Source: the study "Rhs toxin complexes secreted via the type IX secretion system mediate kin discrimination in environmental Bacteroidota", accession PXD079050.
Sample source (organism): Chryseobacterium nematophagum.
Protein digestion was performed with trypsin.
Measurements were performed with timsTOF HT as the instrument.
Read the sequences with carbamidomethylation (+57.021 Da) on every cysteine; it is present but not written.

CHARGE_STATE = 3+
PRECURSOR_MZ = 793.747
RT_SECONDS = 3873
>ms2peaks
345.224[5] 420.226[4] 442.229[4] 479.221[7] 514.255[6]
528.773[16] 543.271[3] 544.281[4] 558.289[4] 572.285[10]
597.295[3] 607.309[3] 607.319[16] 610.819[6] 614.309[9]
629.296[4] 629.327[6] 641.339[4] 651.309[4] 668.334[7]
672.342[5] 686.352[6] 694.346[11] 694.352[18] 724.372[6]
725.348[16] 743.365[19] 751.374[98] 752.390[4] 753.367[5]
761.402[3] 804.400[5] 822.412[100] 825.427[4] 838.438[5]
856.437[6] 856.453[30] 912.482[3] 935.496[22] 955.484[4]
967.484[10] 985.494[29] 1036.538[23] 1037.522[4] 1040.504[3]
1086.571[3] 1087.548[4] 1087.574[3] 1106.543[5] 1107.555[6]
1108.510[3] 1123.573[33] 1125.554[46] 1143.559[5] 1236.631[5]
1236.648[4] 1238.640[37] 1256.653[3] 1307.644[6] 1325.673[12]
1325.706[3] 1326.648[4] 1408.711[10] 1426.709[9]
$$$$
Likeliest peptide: QLGGSATAGLEASISTLAGSFDAVR
Conf.: very strong, 99%
Could also be: -
Mods: none
Molecular formula: C101H167N29O37
Calculated mass: 2378.2078 Da
Cleavages seen: 14 of 24
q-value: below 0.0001
Observed mass: 2378.219 Da
Residues the ladder does not order: Q1-A6, T7-A8, A12-S13, F21-D22, A23-R25
Assigned peaks: 822.412 (y8), 751.374 (y7), 1125.554 (b13-H2O), 1238.640 (b14-H2O), 1123.573 (y11), 856.453 (b10), 985.494 (b11), 1036.538 (y10), 935.496 (y9), 743.365 (b9), 694.352 (y6), 607.319 (y5), 725.348 (b9-H2O), 1325.673 (b15-H2O), 967.484 (b11-H2O), 1426.709 (b16-H2O), 668.334 (b8-H2O), 1107.555 (y11-NH3 13C), 514.255 (b6), 686.352 (b8), 1143.559 (b13), 1106.543 (y11-NH3), 804.400 (y8-H2O), 345.224 (y3), 838.438 (b10-H2O), 1326.648 (b15-NH3), 1236.648 (y12), 597.295 (b7-H2O), 1256.653 (b14)